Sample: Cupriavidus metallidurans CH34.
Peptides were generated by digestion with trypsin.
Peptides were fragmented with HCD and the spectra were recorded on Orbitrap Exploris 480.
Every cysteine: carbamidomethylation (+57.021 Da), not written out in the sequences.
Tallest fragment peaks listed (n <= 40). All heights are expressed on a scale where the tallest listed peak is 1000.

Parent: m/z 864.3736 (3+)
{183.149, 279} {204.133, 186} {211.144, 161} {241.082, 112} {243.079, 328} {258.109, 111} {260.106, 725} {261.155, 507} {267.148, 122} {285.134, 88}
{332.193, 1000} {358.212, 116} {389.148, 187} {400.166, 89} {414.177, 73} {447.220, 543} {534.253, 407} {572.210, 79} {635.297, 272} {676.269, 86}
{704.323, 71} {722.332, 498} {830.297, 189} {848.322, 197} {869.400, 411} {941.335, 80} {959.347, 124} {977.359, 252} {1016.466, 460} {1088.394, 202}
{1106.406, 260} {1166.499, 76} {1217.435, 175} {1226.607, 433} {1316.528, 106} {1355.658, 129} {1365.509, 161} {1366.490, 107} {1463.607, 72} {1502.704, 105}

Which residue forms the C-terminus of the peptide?
K, lysine.

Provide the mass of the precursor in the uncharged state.
Result 2590.099 Da; calc: (m/z − 1.00728) × 3.

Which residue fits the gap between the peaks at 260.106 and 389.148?
The residue mass of glutamate (E) is 129.043, which matches the gap of 129.042.

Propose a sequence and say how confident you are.
MQEEGDFDHFEPIFFSTSN(+0.98)AGGK [very strong, 98%]

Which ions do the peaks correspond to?
int. PI-CO	183.149
y2	204.133
int. PI	211.144
b2-NH3	243.079
int. QE	258.109
b2	260.106
y3	261.155
int. HF	285.134
y4	332.193
int. PIF	358.212
b3	389.148
int. HFE	414.177
y5	447.220
y6	534.253
y7	635.297
y8-H2O	704.323
y8	722.332
y9	869.400
y10	1016.466
y21^2	1166.499
y12	1226.607
y13	1355.658
b11	1365.509
y14	1502.704

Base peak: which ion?
Ion: y4. m/z: 332.193. Corresponds to the last 4 residues (AGGK), charge 1+.

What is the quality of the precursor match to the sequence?
Calculated m/z: 864.3726; error: +1.2 ppm.

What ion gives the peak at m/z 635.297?
The identity of the m/z 635.297 peak is y7: the last 7 residues (TSNAGGK), charge 1+.